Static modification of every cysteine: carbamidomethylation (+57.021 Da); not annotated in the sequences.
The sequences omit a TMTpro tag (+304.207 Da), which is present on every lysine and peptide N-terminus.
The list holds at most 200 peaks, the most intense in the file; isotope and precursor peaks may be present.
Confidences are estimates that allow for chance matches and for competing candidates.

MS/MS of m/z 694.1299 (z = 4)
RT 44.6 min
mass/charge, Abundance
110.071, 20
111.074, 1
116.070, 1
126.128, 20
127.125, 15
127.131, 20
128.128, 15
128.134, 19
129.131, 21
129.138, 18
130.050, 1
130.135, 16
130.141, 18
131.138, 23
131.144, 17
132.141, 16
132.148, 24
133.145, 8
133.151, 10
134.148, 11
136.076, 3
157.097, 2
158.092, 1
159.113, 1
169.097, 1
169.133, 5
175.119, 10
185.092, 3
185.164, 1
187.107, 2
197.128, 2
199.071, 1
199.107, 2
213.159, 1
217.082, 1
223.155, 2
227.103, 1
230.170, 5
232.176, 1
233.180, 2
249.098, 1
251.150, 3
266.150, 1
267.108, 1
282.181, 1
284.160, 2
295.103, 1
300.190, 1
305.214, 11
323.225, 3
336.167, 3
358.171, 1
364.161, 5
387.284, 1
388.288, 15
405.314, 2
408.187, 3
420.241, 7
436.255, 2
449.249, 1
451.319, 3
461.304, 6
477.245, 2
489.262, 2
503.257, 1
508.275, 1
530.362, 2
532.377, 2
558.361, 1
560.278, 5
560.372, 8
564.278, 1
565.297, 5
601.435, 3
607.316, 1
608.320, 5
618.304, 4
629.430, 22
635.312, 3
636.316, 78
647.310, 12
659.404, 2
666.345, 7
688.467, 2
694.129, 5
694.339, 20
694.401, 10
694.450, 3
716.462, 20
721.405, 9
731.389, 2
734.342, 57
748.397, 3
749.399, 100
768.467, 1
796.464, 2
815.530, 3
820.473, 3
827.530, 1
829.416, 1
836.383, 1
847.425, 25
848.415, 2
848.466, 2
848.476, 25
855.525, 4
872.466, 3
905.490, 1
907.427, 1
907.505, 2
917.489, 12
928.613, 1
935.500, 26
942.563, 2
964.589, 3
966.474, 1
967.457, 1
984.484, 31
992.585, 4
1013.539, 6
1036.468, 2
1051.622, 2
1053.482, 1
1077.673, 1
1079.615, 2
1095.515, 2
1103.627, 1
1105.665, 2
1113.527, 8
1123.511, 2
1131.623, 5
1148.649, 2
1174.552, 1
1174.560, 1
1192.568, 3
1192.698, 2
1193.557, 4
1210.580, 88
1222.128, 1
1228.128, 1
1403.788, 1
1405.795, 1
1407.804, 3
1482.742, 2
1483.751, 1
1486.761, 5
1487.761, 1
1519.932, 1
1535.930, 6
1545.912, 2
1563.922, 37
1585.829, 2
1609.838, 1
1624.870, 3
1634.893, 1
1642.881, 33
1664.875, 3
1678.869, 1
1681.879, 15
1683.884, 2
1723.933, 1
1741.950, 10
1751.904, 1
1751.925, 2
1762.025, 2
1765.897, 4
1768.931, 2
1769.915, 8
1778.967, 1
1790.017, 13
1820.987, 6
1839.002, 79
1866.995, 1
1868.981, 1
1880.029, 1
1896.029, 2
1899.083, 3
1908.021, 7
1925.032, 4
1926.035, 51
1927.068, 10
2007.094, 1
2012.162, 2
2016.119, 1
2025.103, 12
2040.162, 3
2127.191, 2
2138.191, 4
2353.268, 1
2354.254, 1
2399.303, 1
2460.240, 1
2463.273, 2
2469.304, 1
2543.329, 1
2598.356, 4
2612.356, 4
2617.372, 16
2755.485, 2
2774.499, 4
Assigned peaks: 175.12 y1 +R, 503.26 y4 +QAE, 560.28 y5 +G, 647.31 y6 +S, 734.34 y7 +S, 847.43 y8 +L, 984.48 y9 +H, 1113.53 y10 +E, 1210.58 y11 +P, 1642.88 y12 +K, 1741.95 y13 +V, 1839.00 y14 +P, 1926.04 y15 +S, 2025.10 y16 +V, 2138.19 y17 +L, 420.24 b1 +N(deam), 636.32 b3 +SE, 749.40 b4 +L, 848.47 b5 +V, 935.50 b6 +S, 1131.62 b8 +PV, 1563.92 b9 +K, 1790.02 b11 +PE, 1927.07 b12 +H, 2040.16 b13 +L, 2127.19 b14 +S, 2399.30 b17 +SGQ, 158.09 y1-NH3, 358.17 y3-NH3, 829.42 y8-H2O, 966.47 y9-H2O, 967.46 y9-NH3, 1095.52 y10-H2O, 1192.57 y11-H2O, 1193.56 y11-NH3, 1624.87 y12-H2O, 1723.93 y13-H2O, 1820.99 y14-H2O, 1908.02 y15-H2O, 2007.09 y16-H2O, 489.26 b2-H2O, 618.30 b3-H2O, 731.39 b4-H2O, 917.49 b6-H2O, 1545.91 b9-H2O, 608.32 a3, 721.41 a4, 820.47 a5, 907.51 a6, 1103.63 a8, 1535.93 a9, 1762.03 a11, 1899.08 a12, 2012.16 a13, 694.13 precursor^4, 157.10 SP-CO internal, 159.11 VS-CO internal, 169.10 VS-H2O internal, 169.13 PV-CO internal, 185.09 SP internal, 185.16 LV-CO internal, 187.11 VS internal, 197.13 PV internal, 199.07 SE-H2O internal, 199.11 PE-CO internal, 213.16 LV internal, 217.08 SE internal, 223.16 HL-CO internal, 227.10 PE internal, 249.10 EH-H2O internal, 251.15 HL internal, 266.15 VSP-H2O internal, 267.11 EH internal, 282.18 LVS-H2O internal, 284.16 VSP internal, 300.19 LVS internal, 364.16 PEH internal, 477.25 PEHL internal, 530.36 KP internal, 532.38 VK internal, 564.28 PEHLS internal, 629.43 PVK internal, 659.40 KPE internal, 716.46 SPVK internal, 796.46 KPEH internal, 855.53 PVKPE internal, 992.59 PVKPEH internal, 110.07 imm(H), 305.21 intact tag, 126.13 tag reporter, 127.13 tag reporter, 127.13 tag reporter, 128.13 tag reporter, 128.13 tag reporter, 129.13 tag reporter, 129.14 tag reporter, 130.14 tag reporter, 130.14 tag reporter, 131.14 tag reporter, 131.14 tag reporter, 132.14 tag reporter, 132.15 tag reporter, 133.15 tag reporter, 133.15 tag reporter, 134.15 tag reporter, 111.07 imm(H)+i
Candidate sequences:
- N(deam)SELVSPVKPEHLSSGQAER - 99%
Modified residues: deamidation on N1 | Chemical formula: C107[13C]14H199N29[15N]4O40 | Precursor error: +0.1 ppm | Share of listed intensity explained: 80% | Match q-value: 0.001 | Protein: G protein-regulated inducer of neurite outgrowth 1 (Gprin1, A0A8I6AJM0) | Protein positions: 350-369 | Protein's organism: Rattus norvegicus | Observed mass: 2772.490 Da | Residues whose order the peaks leave open: S2-E3, A18-E19

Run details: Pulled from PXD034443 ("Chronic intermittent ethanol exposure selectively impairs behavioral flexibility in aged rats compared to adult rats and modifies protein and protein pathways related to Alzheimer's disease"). Sample origin: Rattus norvegicus. Recorded for this sample: material: hippocampus; time: young adult (8 weeks old at start); tmt mix: ethanol gavage and water gavage rats; fraction: 20. Proteolysis: trypsin. The measurements were made on Q Exactive HF.